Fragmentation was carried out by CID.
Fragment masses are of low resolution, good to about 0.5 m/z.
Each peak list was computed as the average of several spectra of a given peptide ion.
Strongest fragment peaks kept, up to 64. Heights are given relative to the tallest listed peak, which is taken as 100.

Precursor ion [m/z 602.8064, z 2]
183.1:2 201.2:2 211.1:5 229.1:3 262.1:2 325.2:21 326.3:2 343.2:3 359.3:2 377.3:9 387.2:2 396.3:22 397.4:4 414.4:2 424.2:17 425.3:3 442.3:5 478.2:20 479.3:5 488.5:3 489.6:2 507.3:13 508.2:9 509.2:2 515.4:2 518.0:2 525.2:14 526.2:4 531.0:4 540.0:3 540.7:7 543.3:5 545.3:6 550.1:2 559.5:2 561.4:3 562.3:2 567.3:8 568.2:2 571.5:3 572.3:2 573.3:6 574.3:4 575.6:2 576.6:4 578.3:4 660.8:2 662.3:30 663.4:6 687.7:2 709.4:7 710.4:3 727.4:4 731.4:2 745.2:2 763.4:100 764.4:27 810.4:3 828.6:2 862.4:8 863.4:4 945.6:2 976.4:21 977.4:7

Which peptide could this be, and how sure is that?
EVNVTALTDDK
Probability correct: 99%

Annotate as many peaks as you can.
262.1 = y2 +DK, 377.3 = y3 +D, 478.2 = y4 +T, 662.3 = y6 +AL, 763.4 = y7 +T, 862.4 = y8 +V, 976.4 = y9 +N, 229.1 = b2 +EV, 343.2 = b3 +N, 442.3 = b4 +V, 543.3 = b5 +T, 727.4 = b7 +AL, 573.3 = y5-18, 211.1 = b2-18, 325.2 = b3-18, 424.2 = b4-18, 525.2 = b5-18, 709.4 = b7-18, 810.4 = b8-18, 201.2 = a2, 479.3 = y4+i, 663.4 = y6+i, 764.4 = y7+i, 863.4 = y8+i, 977.4 = y9+i

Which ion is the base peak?
m/z 763.4 is due to y7, that is, the last 7 residues (TALTDDK), charge 1+.

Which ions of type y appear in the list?
y2, y3, y4, y6, y7, y8 and y9.

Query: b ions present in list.
b2, b3, b4, b5 and b7.

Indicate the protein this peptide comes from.
Uncharacterized protein YpfG (ypfG, P76559), residues 224 to 234.